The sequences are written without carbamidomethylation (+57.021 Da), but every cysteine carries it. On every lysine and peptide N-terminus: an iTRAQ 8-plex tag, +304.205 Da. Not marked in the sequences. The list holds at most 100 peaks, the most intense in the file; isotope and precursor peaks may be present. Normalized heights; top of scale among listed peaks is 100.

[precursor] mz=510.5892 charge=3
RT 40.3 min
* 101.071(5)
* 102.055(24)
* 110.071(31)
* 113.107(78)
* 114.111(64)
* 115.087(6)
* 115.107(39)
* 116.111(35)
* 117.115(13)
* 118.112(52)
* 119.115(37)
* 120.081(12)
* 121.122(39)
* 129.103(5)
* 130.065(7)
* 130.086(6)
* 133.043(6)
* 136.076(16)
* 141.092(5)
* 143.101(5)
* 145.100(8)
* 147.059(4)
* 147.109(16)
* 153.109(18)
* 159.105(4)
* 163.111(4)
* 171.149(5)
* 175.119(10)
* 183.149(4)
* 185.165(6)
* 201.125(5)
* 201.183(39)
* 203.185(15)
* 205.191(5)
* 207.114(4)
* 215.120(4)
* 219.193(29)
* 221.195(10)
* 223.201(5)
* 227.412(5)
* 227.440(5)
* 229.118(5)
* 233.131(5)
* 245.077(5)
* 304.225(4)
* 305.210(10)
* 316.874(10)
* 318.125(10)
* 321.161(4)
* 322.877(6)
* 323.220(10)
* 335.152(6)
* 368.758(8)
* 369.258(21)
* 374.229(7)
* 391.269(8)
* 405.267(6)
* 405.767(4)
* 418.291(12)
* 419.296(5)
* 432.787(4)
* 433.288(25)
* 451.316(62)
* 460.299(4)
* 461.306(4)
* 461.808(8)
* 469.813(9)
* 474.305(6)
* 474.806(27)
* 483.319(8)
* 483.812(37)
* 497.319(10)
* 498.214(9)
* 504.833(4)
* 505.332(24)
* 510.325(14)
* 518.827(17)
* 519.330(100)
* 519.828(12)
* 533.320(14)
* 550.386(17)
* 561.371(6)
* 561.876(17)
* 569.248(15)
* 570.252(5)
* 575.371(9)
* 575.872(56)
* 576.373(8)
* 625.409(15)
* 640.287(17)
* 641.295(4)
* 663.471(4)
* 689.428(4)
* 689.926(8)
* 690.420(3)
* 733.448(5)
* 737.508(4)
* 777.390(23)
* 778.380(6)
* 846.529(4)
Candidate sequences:
* LDEDLAAYCR (90%)
Modifications: only the fixed ones
Chemical formula: C58[13C]7H104N17[15N]O22S
Monoisotopic mass: 1528.7498 Da
Precursor error: -2.7 ppm
Bond coverage: 8 of 9
Species: Capra hircus
Observed mass: 1528.746 Da
Ion assignments:
113.107  reporter
114.111  reporter
118.112  reporter
121.122  reporter
115.107  reporter
119.115  reporter
116.111  reporter
505.332  a2
102.055  imm(E)
777.390  b4
640.287  y5
136.076  imm(Y)
569.248  y4
533.320  b2
117.115  reporter
418.291  b1
305.210  whole tag
175.119  y1
318.125  y2-NH3
498.214  y3
133.043  imm(C(cam))
335.152  y2
570.252  y4 13C
419.296  b1 13C
641.295  y5 13C

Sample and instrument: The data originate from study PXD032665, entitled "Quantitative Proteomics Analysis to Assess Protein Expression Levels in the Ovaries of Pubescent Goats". Species sampled: Capra hircus. Sample conditions: strain: Anhui white goat; material: ovary; itraq mix: prepubertal and pubertal ovaries. Protease: trypsin. Data acquired on Q Exactive HF.